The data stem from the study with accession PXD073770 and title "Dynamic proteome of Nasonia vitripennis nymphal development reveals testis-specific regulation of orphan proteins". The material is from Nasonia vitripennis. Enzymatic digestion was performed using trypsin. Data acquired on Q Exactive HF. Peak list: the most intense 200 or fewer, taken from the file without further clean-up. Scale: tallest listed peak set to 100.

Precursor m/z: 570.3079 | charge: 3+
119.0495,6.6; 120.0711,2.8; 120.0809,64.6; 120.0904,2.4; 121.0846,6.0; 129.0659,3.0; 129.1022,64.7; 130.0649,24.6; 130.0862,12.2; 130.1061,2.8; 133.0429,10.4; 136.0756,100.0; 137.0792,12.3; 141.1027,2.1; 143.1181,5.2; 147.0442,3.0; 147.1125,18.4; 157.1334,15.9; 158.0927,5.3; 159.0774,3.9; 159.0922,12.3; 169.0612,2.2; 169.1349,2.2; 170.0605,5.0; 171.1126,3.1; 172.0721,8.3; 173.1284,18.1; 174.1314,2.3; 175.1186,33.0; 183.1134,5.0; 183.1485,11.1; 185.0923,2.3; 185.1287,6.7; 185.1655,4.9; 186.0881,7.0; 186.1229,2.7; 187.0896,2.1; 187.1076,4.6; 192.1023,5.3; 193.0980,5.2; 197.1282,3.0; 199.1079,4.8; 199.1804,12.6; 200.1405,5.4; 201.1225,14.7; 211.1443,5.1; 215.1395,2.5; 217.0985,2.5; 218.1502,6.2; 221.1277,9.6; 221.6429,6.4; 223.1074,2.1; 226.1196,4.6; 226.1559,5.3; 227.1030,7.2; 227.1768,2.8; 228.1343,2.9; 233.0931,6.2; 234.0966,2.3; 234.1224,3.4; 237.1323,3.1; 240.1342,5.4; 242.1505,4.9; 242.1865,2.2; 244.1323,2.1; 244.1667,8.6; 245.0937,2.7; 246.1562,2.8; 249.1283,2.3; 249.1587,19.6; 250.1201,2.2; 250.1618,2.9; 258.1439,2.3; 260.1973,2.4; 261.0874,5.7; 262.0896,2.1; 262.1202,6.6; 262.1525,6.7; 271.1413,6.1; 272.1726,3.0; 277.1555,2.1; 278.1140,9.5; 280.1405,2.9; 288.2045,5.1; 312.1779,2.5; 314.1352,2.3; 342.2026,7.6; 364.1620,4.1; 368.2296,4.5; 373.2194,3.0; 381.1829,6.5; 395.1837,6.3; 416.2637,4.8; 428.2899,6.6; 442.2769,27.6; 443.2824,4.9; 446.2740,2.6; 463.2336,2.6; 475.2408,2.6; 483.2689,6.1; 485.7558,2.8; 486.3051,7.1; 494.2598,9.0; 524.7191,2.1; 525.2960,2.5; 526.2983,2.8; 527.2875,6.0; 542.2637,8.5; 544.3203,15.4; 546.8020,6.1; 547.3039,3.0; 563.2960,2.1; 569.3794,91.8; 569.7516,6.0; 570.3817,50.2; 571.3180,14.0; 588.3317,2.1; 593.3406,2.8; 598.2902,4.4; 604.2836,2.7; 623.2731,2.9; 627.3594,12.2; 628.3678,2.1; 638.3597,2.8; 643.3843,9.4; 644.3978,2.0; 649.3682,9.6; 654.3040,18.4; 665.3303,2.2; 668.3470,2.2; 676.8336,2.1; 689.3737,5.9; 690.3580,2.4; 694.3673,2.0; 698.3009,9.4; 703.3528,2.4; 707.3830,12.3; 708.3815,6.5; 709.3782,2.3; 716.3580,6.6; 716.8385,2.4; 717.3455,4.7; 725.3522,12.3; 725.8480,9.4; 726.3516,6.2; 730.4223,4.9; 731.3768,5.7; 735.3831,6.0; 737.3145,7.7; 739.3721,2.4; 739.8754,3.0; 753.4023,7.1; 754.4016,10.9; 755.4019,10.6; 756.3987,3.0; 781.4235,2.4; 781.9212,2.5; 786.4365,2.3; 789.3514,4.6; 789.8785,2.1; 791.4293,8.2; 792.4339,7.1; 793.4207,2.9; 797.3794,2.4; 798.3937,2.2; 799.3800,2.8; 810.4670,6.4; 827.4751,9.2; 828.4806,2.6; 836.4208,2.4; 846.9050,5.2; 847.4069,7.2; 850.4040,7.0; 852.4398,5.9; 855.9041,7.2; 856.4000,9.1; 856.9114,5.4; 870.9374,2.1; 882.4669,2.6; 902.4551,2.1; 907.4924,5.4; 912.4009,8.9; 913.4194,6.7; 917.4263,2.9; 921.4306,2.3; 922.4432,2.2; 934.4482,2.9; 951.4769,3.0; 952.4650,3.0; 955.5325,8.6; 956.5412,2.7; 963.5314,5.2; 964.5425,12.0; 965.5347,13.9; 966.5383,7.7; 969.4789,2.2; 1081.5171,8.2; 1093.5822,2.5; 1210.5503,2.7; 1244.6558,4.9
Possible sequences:
  FNELIHGASIGQPVAR | good
Modified residues: none
Matched intensity: 17%
Protein match: Structural maintenance of chromosomes protein (A0A7M6UUX6)
Location: 62-77
Taxon: Nasonia vitripennis
Matched peaks:
- immonium F, 120.0809
- immonium F iso1, 121.0846
- y1-NH3, 158.0927
- y1, 175.1186
- y4(2+), 221.6429
- a2, 234.1224
- b2-NH3, 245.0937
- y2, 246.1562
- b2, 262.1202
- y5-NH3(2+), 277.1555
- y4, 442.2769
- y4 iso1, 443.2824
- y11(2+), 546.8020
- y11(2+) iso1, 547.3039
- y6, 627.3594
- y6 iso1, 628.3678
- b6, 754.4016
- b6 iso1, 755.4019
- b6 iso2, 756.3987
- y15(2+), 781.4235
- y15(2+) iso1, 781.9212
- y8, 827.4751
- y8 iso1, 828.4806
- b9-H2O, 951.4769
- b9-NH3, 952.4650
- y10, 955.5325
- y10 iso1, 956.5412
- b9, 969.4789